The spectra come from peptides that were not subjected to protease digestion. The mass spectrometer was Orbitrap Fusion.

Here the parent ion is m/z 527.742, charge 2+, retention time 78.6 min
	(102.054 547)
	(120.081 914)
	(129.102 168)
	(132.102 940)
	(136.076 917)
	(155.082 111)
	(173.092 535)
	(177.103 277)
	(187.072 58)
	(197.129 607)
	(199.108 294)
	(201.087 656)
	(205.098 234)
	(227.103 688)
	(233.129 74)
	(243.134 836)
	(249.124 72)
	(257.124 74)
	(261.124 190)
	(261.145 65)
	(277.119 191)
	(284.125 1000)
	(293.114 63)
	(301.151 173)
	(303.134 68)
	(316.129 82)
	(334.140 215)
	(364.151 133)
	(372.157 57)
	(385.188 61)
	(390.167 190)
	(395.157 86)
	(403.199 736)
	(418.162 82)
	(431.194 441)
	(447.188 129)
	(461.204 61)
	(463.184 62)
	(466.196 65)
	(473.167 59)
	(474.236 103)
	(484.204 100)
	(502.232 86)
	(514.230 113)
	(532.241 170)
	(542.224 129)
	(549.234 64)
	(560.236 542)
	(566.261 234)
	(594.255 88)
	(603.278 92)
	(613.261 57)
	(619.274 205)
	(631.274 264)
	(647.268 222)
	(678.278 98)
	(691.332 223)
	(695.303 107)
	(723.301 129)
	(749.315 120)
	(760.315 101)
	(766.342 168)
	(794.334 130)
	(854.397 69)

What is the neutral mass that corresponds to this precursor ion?
Evaluating 2 × (m/z − 1.00728) gives 1053.469 Da.

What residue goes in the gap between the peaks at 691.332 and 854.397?
The gap amounts to 163.065; the matching residue is tyrosine (Y) at residue mass 163.063.

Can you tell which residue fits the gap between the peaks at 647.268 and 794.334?
Observed 147.066, residue mass 147.068, matched to phenylalanine (F).

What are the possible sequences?
- AEYPEGFEI | very high, 99%

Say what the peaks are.
102.05 Imm-E | 120.08 Imm-F | 132.10 y1 | 136.08 Imm-Y | 173.09 a2 | 201.09 b2 | 243.13 y2-H2O | 261.15 y2 | 284.13 PEG internal | 316.13 EGF-H2O internal | 334.14 EGF internal | 364.15 b3 | 372.16 EYP-H2O internal | 390.17 EYP internal | 431.19 PEGF internal | 447.19 YPEG internal | 461.20 b4 | 463.18 EGFE internal | 560.24 PEGFE internal | 619.27 a6 | 647.27 b6 | 691.33 y6 | 766.34 a7 | 794.33 b7 | 854.40 y7

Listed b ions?
b2, b3, b4, b6 and b7.

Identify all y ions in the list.
y1, y2, y6 and y7.

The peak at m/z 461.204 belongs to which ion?
m/z 461.204 is due to b4, that is, the first 4 residues (AEYP), charge 1+.